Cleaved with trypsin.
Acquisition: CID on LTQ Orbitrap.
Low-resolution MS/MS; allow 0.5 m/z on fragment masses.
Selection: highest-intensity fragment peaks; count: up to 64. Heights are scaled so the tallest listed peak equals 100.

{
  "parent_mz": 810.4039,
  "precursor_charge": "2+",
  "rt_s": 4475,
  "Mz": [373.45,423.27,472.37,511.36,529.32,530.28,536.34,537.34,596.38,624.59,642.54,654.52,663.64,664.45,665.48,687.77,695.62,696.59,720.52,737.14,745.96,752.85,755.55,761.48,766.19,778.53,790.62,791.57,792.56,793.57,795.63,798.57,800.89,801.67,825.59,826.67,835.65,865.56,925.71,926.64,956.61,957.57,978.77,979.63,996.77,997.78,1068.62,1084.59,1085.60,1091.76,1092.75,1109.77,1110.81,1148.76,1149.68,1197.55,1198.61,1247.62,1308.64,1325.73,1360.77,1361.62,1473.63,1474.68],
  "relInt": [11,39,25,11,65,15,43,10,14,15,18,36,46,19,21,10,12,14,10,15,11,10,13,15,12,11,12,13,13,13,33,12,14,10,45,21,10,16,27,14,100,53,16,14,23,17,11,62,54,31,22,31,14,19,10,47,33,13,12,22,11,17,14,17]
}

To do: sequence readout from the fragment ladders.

With m/z 810.4039 and charge 2+, the precursor has a neutral mass of 1618.793 Da.

Stepping through the y ions from the C-terminus, beginning from water plus a proton (19.018):
y(n) 373.45: +354.43 = a gap (residues unknown)
y(n) 665.48: +292.03 = a gap that could be E + Y
y(n) 825.59: +160.11 = C(+57.02)
y(n) 956.61: +131.02 = M
y(n) 1084.59: +127.98 = K/Q
y(n) 1197.55: +112.96 = L/I
y(n) 1325.73: +128.18 = K/Q
End of the y ladder to MH+: 294.07 = a gap that could be F + F, or F + M(+15.99), or M + Y, or M(+15.99) + M(+15.99)

Reading from the N-terminal end, the b series starts at a proton (1.007):
b(n) 423.27: +422.26 = a gap (residues unknown)
b(n) 664.45: +241.18 = a gap that could be K/Q + L/I
b(n) 1247.62: +583.17 = a gap (residues unknown)
b(n) 1360.77: +113.15 = L/I
b(n) 1473.63: +112.86 = L/I
Gap from the last b ion to MH+ - H2O: 128.16 = K/Q

Sequence with mass gaps: <294.07>(K/Q)L(K/Q)MC[+57.0215]<292.03>LL(K/Q). L is written for L/I.

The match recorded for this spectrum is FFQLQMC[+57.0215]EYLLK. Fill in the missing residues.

- FF: calculated 294.137, observed 294.07
- EY: calculated 292.106, observed 292.03
Whole peptide: calculated 1618.789 Da, measured 1618.793.

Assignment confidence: high
Identified fragments: 373.45 (y3), 665.48 (y5), 825.59 (y6), 956.61 (y7), 1084.59 (y8), 1197.55 (y9), 1325.73 (y10), 663.64 (y10²⁺), 737.14 (y11²⁺), 423.27 (b3), 664.45 (b5), 1247.62 (b9), 1360.77 (b10), 1473.63 (b11), 778.53 (b6-NH3), 536.34 (b4 or y4), 826.67 (y6 isotope), 957.57 (y7 isotope), 1085.60 (y8 isotope), 1198.61 (y9 isotope)